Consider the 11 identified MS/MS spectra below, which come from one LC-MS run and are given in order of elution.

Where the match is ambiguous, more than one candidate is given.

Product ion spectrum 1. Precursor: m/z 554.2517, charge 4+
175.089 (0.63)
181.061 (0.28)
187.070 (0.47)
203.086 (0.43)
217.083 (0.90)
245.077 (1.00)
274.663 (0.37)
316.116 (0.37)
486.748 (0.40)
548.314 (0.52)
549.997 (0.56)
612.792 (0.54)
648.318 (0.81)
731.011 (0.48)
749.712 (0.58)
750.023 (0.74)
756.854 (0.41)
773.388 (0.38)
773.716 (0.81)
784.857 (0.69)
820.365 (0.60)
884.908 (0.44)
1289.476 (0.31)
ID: KMADEAGSEADHEGTHSTKRG
Estimated confidence: 0.90
Other candidates: nothing close
Modifications: none
Calculated mass: 2212.9767 Da
Source protein: Fibrinogen alpha chain (FGA, P02671)
Taxon: Homo sapiens
Neutral mass: 2212.978 Da
Fragment assignments:
m/z 548.314: y5
m/z 274.663: y5++
m/z 486.748: y9++
m/z 612.792: y11++
m/z 648.318: y12++
m/z 784.857: y15++
m/z 820.365: y16++
m/z 884.908: y17++
m/z 549.997: parent-NH3++++
m/z 316.116: int. ADE

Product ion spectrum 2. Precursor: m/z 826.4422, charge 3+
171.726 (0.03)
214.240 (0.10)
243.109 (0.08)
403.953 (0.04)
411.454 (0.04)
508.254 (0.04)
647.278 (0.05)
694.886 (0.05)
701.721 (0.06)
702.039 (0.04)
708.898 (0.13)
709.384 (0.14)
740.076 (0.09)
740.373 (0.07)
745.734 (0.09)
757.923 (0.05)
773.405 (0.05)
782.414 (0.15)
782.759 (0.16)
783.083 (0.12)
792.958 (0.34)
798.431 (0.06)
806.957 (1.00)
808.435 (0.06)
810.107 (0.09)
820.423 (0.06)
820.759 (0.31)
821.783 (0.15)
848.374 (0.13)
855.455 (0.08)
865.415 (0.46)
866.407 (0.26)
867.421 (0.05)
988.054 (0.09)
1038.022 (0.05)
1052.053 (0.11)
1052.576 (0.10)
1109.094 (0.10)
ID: REKPRVQEKQHPVPPPAQNQN
Estimated confidence: 0.90
Other candidates: nothing close
Modifications: none
Calculated mass: 2476.3047 Da
Source protein: Zyxin (ZYX, Q15942)
Taxon: Homo sapiens
Neutral mass: 2476.305 Da
Fragment assignments:
m/z 865.415: y8
m/z 708.898: b11++
m/z 806.957: b13++
m/z 855.455: b14++
m/z 988.054: b17++
m/z 1052.053: b18++
m/z 1109.094: b19++
m/z 243.109: y2-H2O
m/z 848.374: y8-NH3
m/z 798.431: b13-NH3++
m/z 820.423: parent-H2O+++
m/z 820.759: parent-NH3+++
m/z 508.254: int. PPAQN
m/z 866.407: y8 iso1
m/z 867.421: y8 iso2

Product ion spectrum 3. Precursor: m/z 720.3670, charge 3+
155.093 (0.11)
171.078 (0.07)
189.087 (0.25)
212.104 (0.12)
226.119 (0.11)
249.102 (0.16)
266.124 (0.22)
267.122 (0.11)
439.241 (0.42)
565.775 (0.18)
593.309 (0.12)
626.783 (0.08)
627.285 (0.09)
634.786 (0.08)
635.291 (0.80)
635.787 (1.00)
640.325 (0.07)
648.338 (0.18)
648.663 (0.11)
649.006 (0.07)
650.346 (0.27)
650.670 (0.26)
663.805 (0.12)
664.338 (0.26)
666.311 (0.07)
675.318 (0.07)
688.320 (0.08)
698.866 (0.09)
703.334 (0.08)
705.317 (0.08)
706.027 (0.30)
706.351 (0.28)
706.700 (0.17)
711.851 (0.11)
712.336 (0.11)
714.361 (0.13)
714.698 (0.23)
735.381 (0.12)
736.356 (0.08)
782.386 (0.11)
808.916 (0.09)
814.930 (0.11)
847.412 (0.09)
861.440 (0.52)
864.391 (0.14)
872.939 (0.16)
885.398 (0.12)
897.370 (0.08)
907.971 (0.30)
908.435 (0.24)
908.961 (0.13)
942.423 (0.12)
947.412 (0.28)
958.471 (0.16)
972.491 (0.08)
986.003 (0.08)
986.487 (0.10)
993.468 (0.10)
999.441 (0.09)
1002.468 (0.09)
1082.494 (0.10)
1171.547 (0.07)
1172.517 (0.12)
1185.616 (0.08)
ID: TDKGESLGIKHEEAPGHRPT
Estimated confidence: 0.90
Other candidates: nothing close
Modifications: none
Calculated mass: 2158.0767 Da
Source protein: Cysteine and glycine-rich protein 1 (CSRP1, P21291)
Taxon: Homo sapiens
Neutral mass: 2158.079 Da
Fragment assignments:
m/z 664.338: y6
m/z 735.381: y7
m/z 993.468: y9
m/z 565.775: y10++
m/z 814.930: y15++
m/z 907.971: y17++
m/z 266.124: b5++
m/z 648.338: b12++
m/z 847.412: y8-NH3
m/z 706.351: y13-NH3++
m/z 885.398: b17-NH3++
m/z 189.087: a2
m/z 714.361: parent-H2O+++
m/z 714.698: parent-NH3+++
m/z 226.119: int. APG

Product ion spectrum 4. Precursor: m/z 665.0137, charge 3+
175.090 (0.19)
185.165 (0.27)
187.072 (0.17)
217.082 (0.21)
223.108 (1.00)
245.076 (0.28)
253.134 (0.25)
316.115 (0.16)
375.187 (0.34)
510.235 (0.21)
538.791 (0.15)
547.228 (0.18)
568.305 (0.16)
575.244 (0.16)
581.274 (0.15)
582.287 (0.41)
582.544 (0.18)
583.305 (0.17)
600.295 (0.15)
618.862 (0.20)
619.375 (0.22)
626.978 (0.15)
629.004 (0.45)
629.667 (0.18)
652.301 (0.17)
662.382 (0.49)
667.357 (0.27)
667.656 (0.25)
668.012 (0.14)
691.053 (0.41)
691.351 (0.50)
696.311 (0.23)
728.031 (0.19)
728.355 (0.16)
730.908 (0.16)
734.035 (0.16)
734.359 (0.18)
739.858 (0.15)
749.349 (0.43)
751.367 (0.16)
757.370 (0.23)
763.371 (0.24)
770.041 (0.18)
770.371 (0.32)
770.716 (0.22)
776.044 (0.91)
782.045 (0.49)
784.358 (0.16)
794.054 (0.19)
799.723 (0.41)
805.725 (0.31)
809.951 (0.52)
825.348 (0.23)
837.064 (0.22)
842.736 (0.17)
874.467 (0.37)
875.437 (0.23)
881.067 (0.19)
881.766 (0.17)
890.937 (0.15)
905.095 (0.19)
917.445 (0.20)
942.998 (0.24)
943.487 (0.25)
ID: LVSSKPQAHGAPAPPSGSAPH
Estimated confidence: 0.90
Other candidates: nothing close
Modifications: none
Calculated mass: 1992.0177 Da
Source protein: Pro-adrenomedullin (ADM, P35318)
Taxon: Homo sapiens
Neutral mass: 1992.019 Da
Fragment assignments:
m/z 253.134: y2
m/z 652.301: y7
m/z 749.349: y8
m/z 375.187: y8++
m/z 917.445: y10
m/z 691.351: y15++
m/z 739.858: y16++
m/z 890.937: y19++
m/z 538.791: b11++
m/z 662.382: b14-H2O++
m/z 185.165: a2

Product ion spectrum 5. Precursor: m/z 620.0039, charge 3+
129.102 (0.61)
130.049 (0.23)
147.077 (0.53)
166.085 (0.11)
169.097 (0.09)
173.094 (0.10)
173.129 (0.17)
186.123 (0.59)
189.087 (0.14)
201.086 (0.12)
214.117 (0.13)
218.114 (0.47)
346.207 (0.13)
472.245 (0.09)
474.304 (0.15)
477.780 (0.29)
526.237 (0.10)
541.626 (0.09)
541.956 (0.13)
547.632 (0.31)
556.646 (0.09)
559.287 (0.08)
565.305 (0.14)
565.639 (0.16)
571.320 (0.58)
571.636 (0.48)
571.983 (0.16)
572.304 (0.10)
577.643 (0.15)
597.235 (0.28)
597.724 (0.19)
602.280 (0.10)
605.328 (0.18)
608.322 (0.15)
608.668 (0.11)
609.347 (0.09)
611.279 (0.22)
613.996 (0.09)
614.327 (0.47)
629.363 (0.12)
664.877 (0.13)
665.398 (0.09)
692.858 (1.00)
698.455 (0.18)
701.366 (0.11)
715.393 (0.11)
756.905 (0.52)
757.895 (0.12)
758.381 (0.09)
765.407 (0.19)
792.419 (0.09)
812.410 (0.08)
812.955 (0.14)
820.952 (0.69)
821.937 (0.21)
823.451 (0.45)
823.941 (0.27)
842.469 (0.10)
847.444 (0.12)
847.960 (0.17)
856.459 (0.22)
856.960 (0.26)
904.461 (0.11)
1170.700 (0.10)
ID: TVRDAVVGRPSMDKKAQ
Estimated confidence: 0.90
Other candidates: nothing close
Modifications: none
Calculated mass: 1856.9891 Da
Source protein: Atlastin-3 (ATL3, Q6DD88)
Taxon: Homo sapiens
Neutral mass: 1856.990 Da
Fragment assignments:
m/z 147.077: y1
m/z 218.114: y2
m/z 346.207: y3
m/z 474.304: y4
m/z 904.461: y8
m/z 559.287: y10++
m/z 472.245: b4
m/z 477.780: b9++
m/z 692.858: b13++
m/z 756.905: b14++
m/z 820.952: b15++
m/z 856.459: b16++
m/z 130.049: y1-NH3
m/z 201.086: y2-NH3
m/z 571.320: y5-H2O
m/z 572.304: y5-NH3
m/z 847.960: b16-NH3++
m/z 173.129: a2
m/z 613.996: parent-H2O+++
m/z 614.327: parent-NH3+++
m/z 856.960: b16++ iso1

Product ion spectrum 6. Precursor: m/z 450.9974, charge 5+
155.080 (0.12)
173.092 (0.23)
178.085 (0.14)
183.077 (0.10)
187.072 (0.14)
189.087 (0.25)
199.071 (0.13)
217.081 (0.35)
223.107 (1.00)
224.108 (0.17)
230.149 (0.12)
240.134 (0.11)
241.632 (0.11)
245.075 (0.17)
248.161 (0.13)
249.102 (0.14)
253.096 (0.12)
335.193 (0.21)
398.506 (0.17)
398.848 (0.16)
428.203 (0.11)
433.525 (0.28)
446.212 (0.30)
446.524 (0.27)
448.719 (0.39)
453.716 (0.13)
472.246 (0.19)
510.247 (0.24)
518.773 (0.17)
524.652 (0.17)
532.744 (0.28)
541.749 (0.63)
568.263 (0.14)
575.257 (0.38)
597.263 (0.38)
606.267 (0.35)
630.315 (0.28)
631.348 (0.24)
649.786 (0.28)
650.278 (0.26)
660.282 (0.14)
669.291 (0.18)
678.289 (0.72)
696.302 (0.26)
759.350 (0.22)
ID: SYKMADEAGSEADHEGTHSTK
Estimated confidence: 0.99
Other candidates: nothing close
Modifications: none
Calculated mass: 2249.9495 Da
Source protein: Fibrinogen alpha chain (FGA, P02671)
Taxon: Homo sapiens
Neutral mass: 2249.951 Da
Fragment assignments:
m/z 248.161: y2
m/z 335.193: y3
m/z 472.246: y4
m/z 630.315: y6
m/z 759.350: y7
m/z 448.719: y8++
m/z 541.749: y10++
m/z 606.267: y11++
m/z 649.786: y12++
m/z 433.525: y12+++
m/z 510.247: b4
m/z 696.302: b6
m/z 678.289: b13++
m/z 230.149: y2-H2O
m/z 532.744: y10-H2O++
m/z 597.263: y11-H2O++
m/z 223.107: a2
m/z 187.072: int. AD
m/z 189.087: int. ST
m/z 199.071: int. SE-H2O
m/z 217.081: int. SE
m/z 245.075: int. DE
m/z 253.096: int. DH
m/z 446.212: int. KMAD
m/z 224.108: a2 iso1
m/z 650.278: y12++ iso1

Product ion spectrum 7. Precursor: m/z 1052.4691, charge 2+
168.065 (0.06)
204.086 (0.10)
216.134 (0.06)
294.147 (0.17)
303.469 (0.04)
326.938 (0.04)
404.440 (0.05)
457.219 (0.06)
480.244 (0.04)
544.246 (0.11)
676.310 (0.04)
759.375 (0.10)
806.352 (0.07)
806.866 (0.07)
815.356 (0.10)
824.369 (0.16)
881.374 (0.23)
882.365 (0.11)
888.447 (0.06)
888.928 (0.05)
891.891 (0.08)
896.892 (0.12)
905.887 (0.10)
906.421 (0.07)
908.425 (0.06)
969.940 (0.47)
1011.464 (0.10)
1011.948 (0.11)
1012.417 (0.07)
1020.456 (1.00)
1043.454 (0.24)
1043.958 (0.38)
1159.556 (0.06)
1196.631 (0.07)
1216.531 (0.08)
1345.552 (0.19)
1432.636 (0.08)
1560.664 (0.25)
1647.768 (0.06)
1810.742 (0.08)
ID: STSYNRGDSTFESKSYKM[Oxidation]
Estimated confidence: 0.90
Other candidates: nothing close
Modifications: oxidation on M18
Calculated mass: 2102.9215 Da
Source protein: Fibrinogen alpha chain (FGA, P02671)
Taxon: Homo sapiens
Neutral mass: 2102.924 Da
Fragment assignments:
m/z 294.147: y2
m/z 457.219: y3
m/z 544.246: y4
m/z 759.375: y6
m/z 888.447: y7
m/z 881.374: b8
m/z 1216.531: b11
m/z 1345.552: b12
m/z 1432.636: b13
m/z 1560.664: b14
m/z 1647.768: b15
m/z 824.369: b15++
m/z 1810.742: b16
m/z 905.887: b16++
m/z 969.940: b17++
m/z 480.244: y4-CH4SO
m/z 1159.556: y10-CH4SO
m/z 906.421: y15-NH3++
m/z 815.356: b15-H2O++
m/z 896.892: b16-H2O++
m/z 1043.454: parent-H2O++
m/z 1043.958: parent-NH3++
m/z 216.134: int. SK
m/z 882.365: b8 iso1

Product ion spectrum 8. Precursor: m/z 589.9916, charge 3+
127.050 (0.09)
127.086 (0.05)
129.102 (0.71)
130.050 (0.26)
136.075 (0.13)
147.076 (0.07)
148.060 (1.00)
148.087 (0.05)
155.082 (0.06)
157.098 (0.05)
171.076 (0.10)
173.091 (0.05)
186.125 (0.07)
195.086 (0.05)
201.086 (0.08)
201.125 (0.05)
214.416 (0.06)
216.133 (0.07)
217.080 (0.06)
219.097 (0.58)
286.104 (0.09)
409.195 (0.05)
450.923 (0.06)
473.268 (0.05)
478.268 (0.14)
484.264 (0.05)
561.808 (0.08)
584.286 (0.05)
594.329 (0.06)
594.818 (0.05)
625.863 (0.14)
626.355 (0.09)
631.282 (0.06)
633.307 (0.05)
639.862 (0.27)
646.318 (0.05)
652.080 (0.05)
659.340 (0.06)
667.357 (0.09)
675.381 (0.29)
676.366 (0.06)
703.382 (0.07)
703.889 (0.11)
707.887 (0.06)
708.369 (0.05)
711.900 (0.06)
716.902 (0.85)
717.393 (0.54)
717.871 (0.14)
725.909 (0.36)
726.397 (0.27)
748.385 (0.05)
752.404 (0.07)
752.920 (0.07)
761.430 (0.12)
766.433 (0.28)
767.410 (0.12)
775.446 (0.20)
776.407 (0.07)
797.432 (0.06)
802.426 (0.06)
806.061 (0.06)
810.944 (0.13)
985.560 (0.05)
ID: VGSKTKEGVVHGVATVAE
Estimated confidence: 0.99
Other candidates: nothing close
Modifications: none
Calculated mass: 1766.9527 Da
Source protein: Alpha-synuclein (SNCA, P37840)
Taxon: Homo sapiens
Neutral mass: 1766.953 Da
Fragment assignments:
m/z 148.060: y1
m/z 219.097: y2
m/z 646.318: y7
m/z 584.286: y12++
m/z 157.098: b2
m/z 473.268: b5
m/z 985.560: b10
m/z 561.808: b11++
m/z 639.862: b13++
m/z 675.381: b14++
m/z 725.909: b15++
m/z 775.446: b16++
m/z 810.944: b17++
m/z 130.050: y1-H2O
m/z 201.086: y2-H2O
m/z 797.432: y16-H2O++
m/z 484.264: b10-H2O++
m/z 716.902: b15-H2O++
m/z 717.393: b15-NH3++
m/z 766.433: b16-H2O++
m/z 802.426: b17-NH3++
m/z 129.102: a2
m/z 216.133: a3
m/z 155.082: int. AT-H2O
m/z 173.091: int. AT
m/z 195.086: int. HG
m/z 201.125: int. TV

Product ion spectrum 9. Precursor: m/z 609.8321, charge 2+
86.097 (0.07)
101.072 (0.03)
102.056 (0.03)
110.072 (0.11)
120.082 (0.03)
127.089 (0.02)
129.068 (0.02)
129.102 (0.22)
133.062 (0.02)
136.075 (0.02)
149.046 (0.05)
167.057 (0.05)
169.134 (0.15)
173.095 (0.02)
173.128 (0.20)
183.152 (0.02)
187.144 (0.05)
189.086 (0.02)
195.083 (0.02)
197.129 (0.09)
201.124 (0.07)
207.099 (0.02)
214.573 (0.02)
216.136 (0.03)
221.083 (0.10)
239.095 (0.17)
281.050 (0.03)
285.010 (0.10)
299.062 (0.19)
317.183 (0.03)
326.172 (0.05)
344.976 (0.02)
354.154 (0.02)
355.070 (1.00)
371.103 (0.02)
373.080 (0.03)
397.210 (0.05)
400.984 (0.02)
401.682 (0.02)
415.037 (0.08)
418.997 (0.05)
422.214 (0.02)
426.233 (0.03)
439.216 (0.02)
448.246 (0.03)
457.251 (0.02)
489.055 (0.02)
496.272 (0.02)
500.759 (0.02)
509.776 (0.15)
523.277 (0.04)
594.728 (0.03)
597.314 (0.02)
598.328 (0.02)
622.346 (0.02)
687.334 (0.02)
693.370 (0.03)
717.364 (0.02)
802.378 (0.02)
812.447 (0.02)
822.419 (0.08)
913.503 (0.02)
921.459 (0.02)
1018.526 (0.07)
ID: TVPVEAVTSKTS
Estimated confidence: 0.99
Other candidates: nothing close
Modifications: none
Calculated mass: 1217.6503 Da
Source protein: Src substrate cortactin (CTTN, Q14247)
Taxon: Homo sapiens
Neutral mass: 1217.650 Da
Fragment assignments:
m/z 207.099: y2
m/z 422.214: y4
m/z 523.277: y5
m/z 622.346: y6
m/z 693.370: y7
m/z 822.419: y8
m/z 921.459: y9
m/z 1018.526: y10
m/z 509.776: y10++
m/z 201.124: b2
m/z 597.314: b6
m/z 189.086: y2-H2O
m/z 317.183: y3-H2O
m/z 500.759: y10-H2O++
m/z 173.128: a2
m/z 102.056: immonium E

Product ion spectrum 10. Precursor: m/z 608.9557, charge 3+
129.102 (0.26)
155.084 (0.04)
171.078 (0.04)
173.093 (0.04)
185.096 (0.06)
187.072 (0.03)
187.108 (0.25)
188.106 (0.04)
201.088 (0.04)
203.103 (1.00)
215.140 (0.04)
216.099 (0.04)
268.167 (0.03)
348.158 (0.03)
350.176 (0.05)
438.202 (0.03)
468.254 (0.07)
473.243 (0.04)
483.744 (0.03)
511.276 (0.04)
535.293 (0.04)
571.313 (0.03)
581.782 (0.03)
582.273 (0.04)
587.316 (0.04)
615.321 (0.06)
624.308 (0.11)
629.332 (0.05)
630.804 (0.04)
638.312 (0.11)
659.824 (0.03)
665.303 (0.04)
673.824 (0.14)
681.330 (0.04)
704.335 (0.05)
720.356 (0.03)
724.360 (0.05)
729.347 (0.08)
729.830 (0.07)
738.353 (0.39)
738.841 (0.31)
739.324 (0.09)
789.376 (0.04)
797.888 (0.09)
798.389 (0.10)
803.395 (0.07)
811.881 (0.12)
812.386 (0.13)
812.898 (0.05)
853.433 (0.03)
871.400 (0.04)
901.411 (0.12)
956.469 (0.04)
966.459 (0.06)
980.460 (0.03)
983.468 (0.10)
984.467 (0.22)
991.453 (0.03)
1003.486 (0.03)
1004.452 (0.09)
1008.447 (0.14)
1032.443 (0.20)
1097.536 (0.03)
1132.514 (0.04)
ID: NTKESSSHHPGIAEFPS
Estimated confidence: 0.99
Other candidates: nothing close
Modifications: none
Calculated mass: 1823.8438 Da
Source protein: Fibrinogen alpha chain (FGA, P02671)
Taxon: Homo sapiens
Neutral mass: 1823.845 Da
Fragment assignments:
m/z 203.103: y2
m/z 350.176: y3
m/z 720.356: y7
m/z 216.099: b2
m/z 473.243: b4
m/z 871.400: b8
m/z 1008.447: b9
m/z 581.782: b11++
m/z 638.312: b12++
m/z 673.824: b13++
m/z 738.353: b14++
m/z 811.881: b15++
m/z 185.096: y2-H2O
m/z 624.308: y12-H2O++
m/z 991.453: b9-NH3
m/z 665.303: b13-NH3++
m/z 729.347: b14-H2O++
m/z 729.830: b14-NH3++
m/z 803.395: b15-NH3++
m/z 188.106: a2
m/z 980.460: a9
m/z 155.084: int. PG
m/z 173.093: int. AE-CO
m/z 201.088: int. AE
m/z 268.167: int. PGI
m/z 348.158: int. AEF
m/z 468.254: int. PGIAE
m/z 615.321: int. PGIAEF
m/z 582.273: b11++ iso1
m/z 812.386: b15++ iso1
m/z 812.898: b15++ iso2

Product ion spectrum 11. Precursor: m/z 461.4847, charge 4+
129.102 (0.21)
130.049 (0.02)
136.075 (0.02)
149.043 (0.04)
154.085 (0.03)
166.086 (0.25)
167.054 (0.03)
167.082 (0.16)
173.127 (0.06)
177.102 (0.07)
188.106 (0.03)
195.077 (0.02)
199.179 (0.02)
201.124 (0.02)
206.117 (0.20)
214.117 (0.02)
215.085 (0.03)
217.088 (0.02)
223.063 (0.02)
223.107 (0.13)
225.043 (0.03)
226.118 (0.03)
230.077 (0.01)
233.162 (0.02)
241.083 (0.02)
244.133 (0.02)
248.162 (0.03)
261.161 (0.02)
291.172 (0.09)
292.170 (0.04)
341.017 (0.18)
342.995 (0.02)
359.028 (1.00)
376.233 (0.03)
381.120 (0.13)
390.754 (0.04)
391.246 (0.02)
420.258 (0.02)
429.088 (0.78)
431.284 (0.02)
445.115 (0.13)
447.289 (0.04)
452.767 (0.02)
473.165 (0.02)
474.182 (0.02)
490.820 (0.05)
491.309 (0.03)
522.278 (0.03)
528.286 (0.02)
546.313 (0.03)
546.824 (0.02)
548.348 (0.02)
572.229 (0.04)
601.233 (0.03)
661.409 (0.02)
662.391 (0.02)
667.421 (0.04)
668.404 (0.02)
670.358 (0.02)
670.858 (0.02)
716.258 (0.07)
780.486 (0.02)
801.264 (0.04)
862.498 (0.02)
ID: EMDKDDESLIKYKKT
Estimated confidence: 0.90
Other candidates: nothing close
Modifications: none
Calculated mass: 1841.9081 Da
Source protein: Rho GDP-dissociation inhibitor 2 (ARHGDIB, P52566)
Taxon: Homo sapiens
Neutral mass: 1841.910 Da
Fragment assignments:
m/z 248.162: y2
m/z 667.421: y5
m/z 780.486: y6
m/z 390.754: y6++
m/z 447.289: y7++
m/z 490.820: y8++
m/z 670.358: y11++
m/z 528.286: y13+++
m/z 522.278: y4-NH3
m/z 261.161: y4-H2O++
m/z 546.313: y9-H2O++
m/z 546.824: y9-NH3++
m/z 601.233: b5-H2O
m/z 716.258: b6-H2O
m/z 136.075: immonium Y
m/z 670.858: y11++ iso1

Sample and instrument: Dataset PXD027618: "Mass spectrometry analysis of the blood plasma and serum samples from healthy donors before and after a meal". In terms of species, the sample is from Homo sapiens. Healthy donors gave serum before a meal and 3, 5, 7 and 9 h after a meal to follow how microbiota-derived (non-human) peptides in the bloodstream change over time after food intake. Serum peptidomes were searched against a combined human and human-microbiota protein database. Sample conditions: material: blood serum; clinical group: healthy; extract: endogenous peptides (below 10 kDa ultrafiltrate, C18 desalted). The spectra come from peptides that were not subjected to protease digestion. The spectra were recorded on Q Exactive HF.